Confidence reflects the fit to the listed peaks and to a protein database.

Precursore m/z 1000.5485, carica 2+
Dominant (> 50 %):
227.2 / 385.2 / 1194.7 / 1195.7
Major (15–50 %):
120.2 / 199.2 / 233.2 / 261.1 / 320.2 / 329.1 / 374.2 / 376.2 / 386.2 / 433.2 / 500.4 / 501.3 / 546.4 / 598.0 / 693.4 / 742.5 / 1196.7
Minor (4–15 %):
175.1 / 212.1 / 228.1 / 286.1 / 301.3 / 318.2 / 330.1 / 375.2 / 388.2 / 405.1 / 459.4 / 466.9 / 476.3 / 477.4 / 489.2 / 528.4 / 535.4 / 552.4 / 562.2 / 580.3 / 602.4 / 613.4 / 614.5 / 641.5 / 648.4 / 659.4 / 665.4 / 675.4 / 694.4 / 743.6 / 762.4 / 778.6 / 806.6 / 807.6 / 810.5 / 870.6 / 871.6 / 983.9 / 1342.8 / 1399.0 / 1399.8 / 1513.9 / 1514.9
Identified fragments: 175.1 y1, 385.2 y3, 500.4 y4, 613.4 y5, 742.5 y6, 870.6 y7, 1194.7 y10, 598.0 y10++, 1399.0 y12, 1513.9 y13, 227.2 b2, 374.2 b3, 602.4 b5, 659.4 b6, 806.6 b7, 641.5 b6-H2O, 199.2 a2, 459.4 a4, 778.6 a7, 120.2 immonium F, 375.2 b3 M+1, 386.2 y3 M+1, 743.6 y6 M+1
Match: ILFLDGFPNLQELDPLR
Conf.: confident
Modified residues: none | Error: +2.3 ppm | Share of listed intensity explained: 49% | Bonds covered: 12 of 16 | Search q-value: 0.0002 | Measured neutral mass: 1999.082 Da | Residues the ladder does not order: P8-L10, P15-L16

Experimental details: In terms of species, the sample is from Methylorubrum extorquens PA1. Sample conditions: strain: PA1; material: bacterial cells. For digestion, trypsin was used. The mass spectrometer used was Orbitrap Fusion, with HCD as the fragmentation method. Fragment m/z values are accurate only to about 0.5.